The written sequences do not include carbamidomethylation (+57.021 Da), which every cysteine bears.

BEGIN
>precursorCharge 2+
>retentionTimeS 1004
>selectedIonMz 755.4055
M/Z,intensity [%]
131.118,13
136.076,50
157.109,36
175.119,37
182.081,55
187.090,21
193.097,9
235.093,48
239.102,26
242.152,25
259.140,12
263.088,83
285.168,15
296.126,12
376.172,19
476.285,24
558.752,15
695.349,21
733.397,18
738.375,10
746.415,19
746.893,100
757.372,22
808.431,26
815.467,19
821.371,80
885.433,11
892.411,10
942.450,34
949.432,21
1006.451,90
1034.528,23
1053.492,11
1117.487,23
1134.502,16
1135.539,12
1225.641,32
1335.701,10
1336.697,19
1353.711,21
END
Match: RQPSPELPETVTR (confidence 0.99)
PTMs: none
Molecular formula: C64H108N20O22
Matched intensity: 34%
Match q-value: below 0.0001
Precursor neutral mass: 1508.796 Da
Identified fragments: 175.119: y1+, 476.285: y4+, 815.467: y7+, 1225.641: y11+, 1353.711: y12+, 285.168: b2+, 695.349: b6+, 808.431: b7+, 1034.528: b9+, 1335.701: b12+, 157.109: y1-H2O+, 259.140: y2-NH3+, 1336.697: y12-NH3+, 746.893: p-NH3++

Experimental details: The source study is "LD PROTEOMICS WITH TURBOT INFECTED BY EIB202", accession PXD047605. Organism of origin: Scophthalmus maximus. The sample: material: liver lipid droplets; time: 48 hours post-injection; treatment: PBS injection (control). Proteins were digested with trypsin. Recorded with HCD fragmentation (instrument: Q Exactive HF).